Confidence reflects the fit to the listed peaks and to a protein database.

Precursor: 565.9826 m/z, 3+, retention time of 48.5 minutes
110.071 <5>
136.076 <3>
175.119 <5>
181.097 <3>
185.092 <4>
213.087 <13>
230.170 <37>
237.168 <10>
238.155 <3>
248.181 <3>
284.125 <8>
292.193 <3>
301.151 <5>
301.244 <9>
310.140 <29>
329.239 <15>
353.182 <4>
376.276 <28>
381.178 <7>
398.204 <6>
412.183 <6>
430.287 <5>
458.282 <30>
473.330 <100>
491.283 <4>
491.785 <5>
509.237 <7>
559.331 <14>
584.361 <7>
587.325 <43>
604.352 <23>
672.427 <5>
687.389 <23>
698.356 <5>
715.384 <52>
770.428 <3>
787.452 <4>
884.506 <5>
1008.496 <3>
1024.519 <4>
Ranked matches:
- (+229.16)-VEEQPPDAQPK(+229.16) (99%)
Chemical formula: C69[13C]8H124N16[15N]2O24
Theoretical neutral mass: 1694.9245 Da
Bonds covered: 9 of 10
Species: Drosophila melanogaster
Measured neutral mass: 1694.926 Da
Matched peaks:
110.071 <5> (none)
136.076 <3> (none)
175.119 <5> (none)
181.097 <3> (none)
185.092 <4> (internal PD-CO)
213.087 <13> (internal PD)
230.170 <37> (whole tag)
237.168 <10> (y2++)
238.155 <3> (none)
248.181 <3> (none)
284.125 <8> (internal PDA)
292.193 <3> (none)
301.151 <5> (none)
301.244 <9> (a1)
310.140 <29> (internal PPD)
329.239 <15> (b1)
353.182 <4> (none)
376.276 <28> (y1)
381.178 <7> (internal PPDA)
398.204 <6> (none)
412.183 <6> (internal PDAQ)
430.287 <5> (a2)
458.282 <30> (b2)
473.330 <100> (y2)
491.283 <4> (y7++)
491.785 <5> (none)
509.237 <7> (internal PPDAQ)
559.331 <14> (a3)
584.361 <7> (y3-NH3)
587.325 <43> (b3)
604.352 <23> (none)
672.427 <5> (y4)
687.389 <23> (a4)
698.356 <5> (b4-NH3)
715.384 <52> (b4)
770.428 <3> (y5-NH3)
787.452 <4> (y5)
884.506 <5> (y6)
1008.496 <3> (none)
1024.519 <4> (b7)

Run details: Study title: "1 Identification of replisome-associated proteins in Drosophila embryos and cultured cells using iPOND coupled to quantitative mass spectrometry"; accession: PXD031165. Species sampled: Drosophila melanogaster. iPOND (isolation of proteins on nascent DNA) coupled to TMT quantitative proteomics was used to identify replication fork-associated proteins in post-MZT Drosophila embryos and cultured S2 cells. EdU pulse-labelled samples were compared with thymidine chase controls across biological replicates multiplexed in one TMT experiment per system. Recorded for this sample: extract: iPOND streptavidin pull-down of EdU-labelled nascent chromatin; multiplexed conditions: EdU pulse and thymidine chase replicates. Proteolysis was carried out with trypsin. For these spectra the fragmentation method was HCD.